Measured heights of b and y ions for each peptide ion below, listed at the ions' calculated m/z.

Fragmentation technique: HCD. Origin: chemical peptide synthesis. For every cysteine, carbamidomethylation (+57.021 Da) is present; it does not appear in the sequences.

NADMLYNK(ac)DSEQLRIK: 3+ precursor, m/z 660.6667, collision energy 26
147.113 : 3 [y1]
186.087 : 25 [b2]
260.197 : 2 [y2]
301.114 : 8 [b3]
416.298 : 3 [y3]
432.155 : 3 [b4]
545.239 : 2 [b5]
579.828 : 5 [y9^2]
636.849 : 19 [y10^2]
657.441 : 2 [y5]
718.381 : 60 [y11^2]
774.923 : 45 [y12^2]
840.443 : 42 [y13^2]
873.515 : 6 [y7]
897.956 : 100 [y14^2]
933.475 : 15 [y15^2]
988.542 : 5 [y8]
1158.648 : 1 [y9]
1272.691 : 2 [y10]
1435.754 : 2 [y11]

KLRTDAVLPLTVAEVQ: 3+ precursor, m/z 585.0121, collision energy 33
147.076 : 37 [y1]
246.145 : 11 [y2]
392.737 : 6 [b7^2]
449.279 : 20 [b8^2]
497.806 : 17 [b9^2]
554.348 : 28 [b10^2]
604.872 : 100 [b11^2]
614.362 : 3 [b5]
654.406 : 52 [b12^2]
685.399 : 4 [b6]
689.924 : 68 [b13^2]
754.446 : 62 [b14^2]
784.468 : 15 [b7]
803.980 : 5 [b15^2]
897.552 : 44 [b8]
1107.688 : 5 [b10]
1208.736 : 3 [b11]

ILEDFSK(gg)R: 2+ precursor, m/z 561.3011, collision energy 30
175.119 : 5 [y1]
227.175 : 29 [b2]
356.218 : 3 [b3]
417.257 : 3 [y2]
448.217 : 2 [y6^2]
471.245 : 2 [b4]
504.289 : 15 [y3]
504.759 : 11 [y7^2]
651.357 : 22 [y4]
766.384 : 40 [y5]
895.427 : 100 [y6]
1008.511 : 23 [y7]

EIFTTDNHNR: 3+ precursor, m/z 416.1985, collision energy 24
175.119 : 2 [y1]
213.614 : 2 [y3^2]
243.134 : 5 [b2]
270.635 : 10 [y4^2]
289.162 : 7 [y2]
328.149 : 11 [y5^2]
378.673 : 64 [y6^2]
426.221 : 6 [y3]
429.197 : 100 [y7^2]
502.731 : 64 [y8^2]
540.264 : 8 [y4]
655.291 : 11 [y5]
756.338 : 13 [y6]
857.386 : 3 [y7]